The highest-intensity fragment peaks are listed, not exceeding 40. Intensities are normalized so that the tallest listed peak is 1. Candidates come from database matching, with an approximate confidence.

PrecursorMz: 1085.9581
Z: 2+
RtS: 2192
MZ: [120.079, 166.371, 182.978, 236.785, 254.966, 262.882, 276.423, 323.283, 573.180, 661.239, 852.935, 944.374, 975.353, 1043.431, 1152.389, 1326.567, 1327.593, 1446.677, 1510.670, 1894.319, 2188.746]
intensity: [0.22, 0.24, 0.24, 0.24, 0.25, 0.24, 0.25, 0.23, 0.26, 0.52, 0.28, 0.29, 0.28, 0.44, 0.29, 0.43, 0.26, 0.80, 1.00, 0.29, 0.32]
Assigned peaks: 944.37 = y8, 1043.43 = y9, 1326.57 = y12, 1510.67 = y14, 661.24 = b7, 1446.68 = y14-64, 573.18 = b6-17, 120.08 = immonium F
Leading candidate: SSGDENAPSPSVVM(+15.99)DSDFDAK
Certainty: tentative
Observed mass: 2169.902 Da

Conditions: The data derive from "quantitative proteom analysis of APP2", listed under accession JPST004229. The biological material was derived from Arabidopsis thaliana. The sample was digested using trypsin. The mass spectrometer used was Orbitrap Exploris 480, with HCD as the fragmentation method.